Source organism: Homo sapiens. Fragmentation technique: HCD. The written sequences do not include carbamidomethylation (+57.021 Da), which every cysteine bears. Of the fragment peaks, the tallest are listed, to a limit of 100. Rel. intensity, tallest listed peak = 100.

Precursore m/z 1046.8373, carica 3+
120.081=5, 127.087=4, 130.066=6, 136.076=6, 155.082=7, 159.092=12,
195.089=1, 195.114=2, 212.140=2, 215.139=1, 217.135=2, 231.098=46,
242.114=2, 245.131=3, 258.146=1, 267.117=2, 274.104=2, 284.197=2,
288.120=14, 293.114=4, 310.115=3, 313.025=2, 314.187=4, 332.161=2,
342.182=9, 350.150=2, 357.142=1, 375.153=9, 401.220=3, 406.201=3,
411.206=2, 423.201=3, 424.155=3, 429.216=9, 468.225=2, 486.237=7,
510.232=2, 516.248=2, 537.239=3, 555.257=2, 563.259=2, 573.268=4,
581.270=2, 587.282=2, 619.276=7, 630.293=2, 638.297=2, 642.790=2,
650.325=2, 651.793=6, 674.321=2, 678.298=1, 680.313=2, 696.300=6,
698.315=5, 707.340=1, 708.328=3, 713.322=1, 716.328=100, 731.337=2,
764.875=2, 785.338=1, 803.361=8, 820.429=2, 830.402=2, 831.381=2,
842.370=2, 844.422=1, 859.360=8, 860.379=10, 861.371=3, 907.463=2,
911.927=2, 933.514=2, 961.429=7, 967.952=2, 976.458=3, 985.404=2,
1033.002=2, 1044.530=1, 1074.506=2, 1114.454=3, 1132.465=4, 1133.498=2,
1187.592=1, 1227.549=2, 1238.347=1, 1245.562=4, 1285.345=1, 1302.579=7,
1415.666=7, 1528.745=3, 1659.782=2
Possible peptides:
1. GHDISADYWSLGILMYELLTGSPPFSGPD 99%
Formula: C144H208N32O45S | Monoisotopic mass: 3137.4692 Da | Precursor error: +6.6 ppm | Cleavages seen: 24 of 28 | Order not shown by the fragments: G1-H2, W9-S10, P24-F25, P28-D29
Matched peaks:
120.081 imm F
127.087 GP-CO internal
136.076 imm Y
155.082 GP internal
159.092 imm W
195.089 b2
195.114 PP internal
215.139 LT internal
231.098 y2
242.114 GSP internal
245.131 LM internal
258.146 SLG internal
274.104 SAD internal
284.197 LGI internal
288.120 y3
293.114 YE internal
310.115 b3
332.161 PFS internal
342.182 PPF internal
350.150 YW internal
357.142 y4-H2O
375.153 y4
406.201 YEL internal
423.201 b4
424.155 MYE internal
429.216 SPPF internal
486.237 PPFSG internal
510.232 b5
537.239 LMYE internal
563.259 b6-H2O
581.270 b6
619.276 y6
642.790 b12-H2O²⁺
651.793 b12²⁺
696.300 b7
698.315 y7-H2O
708.328 b13²⁺
716.328 y7
764.875 b14²⁺
785.338 y8-H2O
803.361 y8
830.402 b15²⁺
842.370 y9-H2O
859.360 b8
860.379 y9
911.927 b16²⁺
961.429 y10
976.458 b17²⁺
1033.002 b18²⁺
1074.506 y11
1114.454 b10-H2O
1132.465 b10
1187.592 y12
1227.549 b11-H2O
1245.562 b11
1302.579 b12
1415.666 b13
1528.745 b14
1659.782 b15